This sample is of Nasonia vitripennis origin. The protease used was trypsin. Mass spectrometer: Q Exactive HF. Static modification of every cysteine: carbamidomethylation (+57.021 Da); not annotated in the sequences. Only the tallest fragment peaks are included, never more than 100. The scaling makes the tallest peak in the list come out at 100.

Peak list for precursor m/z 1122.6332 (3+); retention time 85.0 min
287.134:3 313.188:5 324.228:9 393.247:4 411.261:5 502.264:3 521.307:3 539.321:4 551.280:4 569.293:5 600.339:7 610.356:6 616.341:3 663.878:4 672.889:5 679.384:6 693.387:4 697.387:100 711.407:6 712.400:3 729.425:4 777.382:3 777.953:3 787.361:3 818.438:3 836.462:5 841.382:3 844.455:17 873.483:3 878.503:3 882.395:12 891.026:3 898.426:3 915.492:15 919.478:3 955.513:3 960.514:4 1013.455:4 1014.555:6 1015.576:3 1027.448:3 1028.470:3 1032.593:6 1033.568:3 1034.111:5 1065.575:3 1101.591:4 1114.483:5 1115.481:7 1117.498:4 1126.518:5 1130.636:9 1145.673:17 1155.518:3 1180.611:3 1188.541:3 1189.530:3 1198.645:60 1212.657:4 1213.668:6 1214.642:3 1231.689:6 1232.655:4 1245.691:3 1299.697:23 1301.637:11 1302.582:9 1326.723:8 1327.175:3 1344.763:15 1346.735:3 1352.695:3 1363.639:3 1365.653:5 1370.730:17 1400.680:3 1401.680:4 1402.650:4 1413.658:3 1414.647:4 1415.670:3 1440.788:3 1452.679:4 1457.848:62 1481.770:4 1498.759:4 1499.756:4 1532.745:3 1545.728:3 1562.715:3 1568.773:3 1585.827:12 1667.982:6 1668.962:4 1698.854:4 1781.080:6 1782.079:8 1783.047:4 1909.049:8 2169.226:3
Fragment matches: y5 = 600.339; y6 +P = 697.387; y7 +F = 844.455; y8 +A = 915.492; y9 +V = 1014.555; y10 +S = 1101.591; y11 +P = 1198.645; y12 +T = 1299.697; y13 +A = 1370.730; y15 +SQ = 1585.827; y18 +PLI = 1909.049; b3 +VNV = 313.188; b9 = 873.483; b10 +S = 960.514; b12 +GI = 1130.636; b13 +T = 1231.689; b13++ = 616.341; b14 +I = 1344.763; b14++ = 672.889; b15 +I = 1457.848; b15++ = 729.425; b16++ +P = 777.953; b17 +L = 1667.982; b18 +I = 1781.080; b18++ = 891.026; b21++ +SQA = 1034.111; y6-H2O = 679.384; y13-H2O = 1352.695; y14-NH3 = 1481.770; y15-NH3 = 1568.773; b13-H2O = 1213.668; b13-NH3 = 1214.642; b14-H2O++ = 663.878; b27-NH3++ = 1326.723; internal-SQA = 287.134; internal-IIP = 324.228; internal-PLIS = 411.261; internal-PSVAF = 502.264; internal-PLISQ = 539.321; internal-PPDQL = 551.280; internal-PLISQA = 610.356; b18 iso1 = 1782.079
Candidates: {"VNVPVIGGHSGITIIPLISQATPSVAFPPDQLK": "99%"}
Mods: none
Formula: C155H253N39O44
Monoisotopic mass: 3364.8759 Da
Matched intensity: 67%
Bonds covered: 19 of 32
Source protein: Malate dehydrogenase (A0A7M7Q803)
Neutral mass: 3364.878 Da
Residues whose order the peaks leave open: V1-V3, P4-H9, G11-I12, S19-Q20, P29-K33